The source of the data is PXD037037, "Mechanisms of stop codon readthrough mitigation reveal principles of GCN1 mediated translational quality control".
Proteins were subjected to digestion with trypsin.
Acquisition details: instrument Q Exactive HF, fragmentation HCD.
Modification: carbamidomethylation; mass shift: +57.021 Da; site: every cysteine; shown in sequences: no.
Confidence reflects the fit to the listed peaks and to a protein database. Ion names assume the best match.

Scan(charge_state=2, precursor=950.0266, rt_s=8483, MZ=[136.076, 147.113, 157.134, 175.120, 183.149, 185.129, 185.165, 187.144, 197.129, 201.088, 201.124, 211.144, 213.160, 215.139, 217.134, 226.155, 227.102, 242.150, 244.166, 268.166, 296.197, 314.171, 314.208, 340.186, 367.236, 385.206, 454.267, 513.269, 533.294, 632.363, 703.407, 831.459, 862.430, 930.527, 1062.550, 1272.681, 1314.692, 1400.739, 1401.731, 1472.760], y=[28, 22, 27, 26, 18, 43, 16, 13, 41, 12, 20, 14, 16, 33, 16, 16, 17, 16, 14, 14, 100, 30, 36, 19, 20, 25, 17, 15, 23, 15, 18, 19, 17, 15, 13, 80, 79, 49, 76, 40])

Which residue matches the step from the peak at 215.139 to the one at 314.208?
The difference is 99.069, which corresponds to valine (V), residue mass 99.068.

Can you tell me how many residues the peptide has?
Residues: 19.

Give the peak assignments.
147.113 y1
157.134 IA-CO internal
185.129 IA internal
185.165 VI-CO internal
187.144 a2
197.129 b2-H2O
201.088 EA internal
201.124 TV internal
213.160 VI internal
215.139 b2
296.197 b3-H2O
314.208 b3
533.294 y5
632.363 y6
703.407 y7
831.459 y8
930.527 y9
1314.692 y13
1401.731 y14
1472.760 y15

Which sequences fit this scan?
LTVIASPSEAVQAVTEGVK
Posterior probability: 0.99

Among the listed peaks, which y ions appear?
y1, y5, y6, y7, y8, y9, y13, y14 and y15.